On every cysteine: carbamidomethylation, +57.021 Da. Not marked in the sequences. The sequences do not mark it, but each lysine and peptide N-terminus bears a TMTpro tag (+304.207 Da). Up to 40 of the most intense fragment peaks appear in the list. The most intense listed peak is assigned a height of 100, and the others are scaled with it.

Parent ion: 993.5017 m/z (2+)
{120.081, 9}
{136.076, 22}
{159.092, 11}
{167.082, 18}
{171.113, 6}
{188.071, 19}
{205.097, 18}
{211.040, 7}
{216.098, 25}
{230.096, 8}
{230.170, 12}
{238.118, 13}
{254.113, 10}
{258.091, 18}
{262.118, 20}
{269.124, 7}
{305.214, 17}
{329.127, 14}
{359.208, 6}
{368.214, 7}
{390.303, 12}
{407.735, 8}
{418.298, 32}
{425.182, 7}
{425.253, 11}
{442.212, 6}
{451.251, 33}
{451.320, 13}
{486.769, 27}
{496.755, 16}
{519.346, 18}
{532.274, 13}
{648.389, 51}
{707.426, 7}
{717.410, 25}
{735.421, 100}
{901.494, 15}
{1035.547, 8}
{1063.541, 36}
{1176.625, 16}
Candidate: LTESPCALVASQYGW, probability 99%
Formula: C83[13C]7H137N19[15N]2O27S
Precursor mass error: -0.0 ppm
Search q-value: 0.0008
Termini: one end was not made by the enzyme
Ion assignments: 136.076 = immonium Y | 159.092 = immonium W | 171.113 = internal VA | 205.097 = y_1 | 216.098 = internal SQ | 230.096 = internal PC-CO | 258.091 = internal PC | 262.118 = y_2 | 305.214 = intact tag | 329.127 = internal PCA | 390.303 = a_1 | 418.298 = b_1 | 425.182 = y_3 | 442.212 = internal PCAL | 519.346 = b_2 | 648.389 = b_3 | 707.426 = a_4 | 717.410 = b_4-H2O | 735.421 = b_4 | 1035.547 = a_7 | 1063.541 = b_7 | 1176.625 = b_8

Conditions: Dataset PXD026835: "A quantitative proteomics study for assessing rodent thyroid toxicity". Sample source (organism): Rattus norvegicus. Experimental condition: strain: Wistar (RjHan:WI), male; material: liver; fraction: 1. enzyme=trypsin. The peptide ions were fragmented by HCD; the mass spectrometer was Q Exactive HF.